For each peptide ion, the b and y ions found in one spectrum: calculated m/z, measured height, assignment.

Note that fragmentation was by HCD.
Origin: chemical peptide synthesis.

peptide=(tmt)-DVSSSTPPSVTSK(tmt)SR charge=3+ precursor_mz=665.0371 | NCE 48
175.1190 -> 260 <y1>
262.1510 -> 70 <y2>
345.1971 -> 999 <b1>
353.7241 -> 20 <y4²⁺>
404.2479 -> 20 <y5²⁺>
444.2656 -> 450 <b2>
453.7821 -> 10 <y6²⁺>
497.2982 -> 20 <y7²⁺>
531.2976 -> 390 <b3>
545.8245 -> 180 <y8²⁺>
594.3509 -> 100 <y9²⁺>
618.3297 -> 340 <b4>
705.3616 -> 270 <b5>
806.4093 -> 100 <b6>
807.4886 -> 60 <y5>
906.5570 -> 30 <y6>
993.5891 -> 60 <y7>
1090.6418 -> 140 <y8>
1187.6946 -> 80 <y9>
1288.7422 -> 10 <y10>

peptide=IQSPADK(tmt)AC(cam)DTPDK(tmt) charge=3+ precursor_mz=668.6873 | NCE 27
242.1499 -> 440 <b2>
246.1550 -> 20 <y2²⁺>
294.6814 -> 70 <y3²⁺>
329.1819 -> 180 <b3>
345.2052 -> 90 <y4²⁺>
376.2757 -> 160 <y1>
491.3027 -> 60 <y2>
520.8005 -> 50 <b8²⁺>
588.3555 -> 330 <y3>
658.3293 -> 60 <b10²⁺>
689.4031 -> 150 <y4>
696.8815 -> 120 <y8²⁺>
708.8531 -> 110 <b11²⁺>
754.3950 -> 90 <y9²⁺>
789.9135 -> 60 <y10²⁺>
804.4301 -> 90 <y5>
838.4399 -> 609 <y11²⁺>
881.9559 -> 999 <y12²⁺>
964.4607 -> 60 <y6>
1035.4978 -> 50 <y7>

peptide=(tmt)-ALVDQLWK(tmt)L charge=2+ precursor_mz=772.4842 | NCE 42
301.2073 -> 849 <b1>
414.2914 -> 649 <b2>
489.3598 -> 400 <y2>
513.3598 -> 260 <b3>
628.3867 -> 999 <b4>
675.4391 -> 410 <y3>
706.9370 -> 90 <b8²⁺>
756.4453 -> 679 <b5>
788.5232 -> 160 <y4>
869.5294 -> 410 <b6>
916.5817 -> 200 <y5>
1031.6086 -> 130 <y6>
1055.6086 -> 130 <b7>
1130.6771 -> 90 <y7>
1243.7612 -> 50 <y8>

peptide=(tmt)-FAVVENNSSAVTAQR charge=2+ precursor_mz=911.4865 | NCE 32
175.1190 -> 330 <y1>
303.1775 -> 60 <y2>
374.2146 -> 100 <y3>
377.2386 -> 689 <b1>
448.2757 -> 909 <b2>
475.2623 -> 170 <y4>
547.3442 -> 999 <b3>
574.3307 -> 70 <y5>
645.3679 -> 80 <y6>
646.4125 -> 549 <b4>
732.3999 -> 100 <y7>
775.4551 -> 370 <b5>
819.4319 -> 140 <y8>
889.4981 -> 320 <b6>
933.4749 -> 140 <y9>
1003.5410 -> 110 <b7>
1047.5178 -> 410 <y10>
1090.5730 -> 70 <b8>
1176.5603 -> 539 <y11>
1248.6422 -> 130 <b10>
1275.6288 -> 689 <y12>
1347.7106 -> 150 <b11>
1374.6971 -> 340 <y13>
1445.7343 -> 470 <y14>
1448.7583 -> 60 <b12>
1519.7954 -> 30 <b13>
1647.8540 -> 100 <b14>

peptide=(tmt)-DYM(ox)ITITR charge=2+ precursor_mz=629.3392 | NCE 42
175.1190 -> 999 <y1>
276.1666 -> 130 <y2>
345.1971 -> 779 <b1>
389.2507 -> 170 <y3>
490.2984 -> 100 <y4>
508.2605 -> 410 <b2>
603.3824 -> 130 <y5>
655.2959 -> 180 <b3>
768.3799 -> 40 <b4>
869.4276 -> 50 <b5>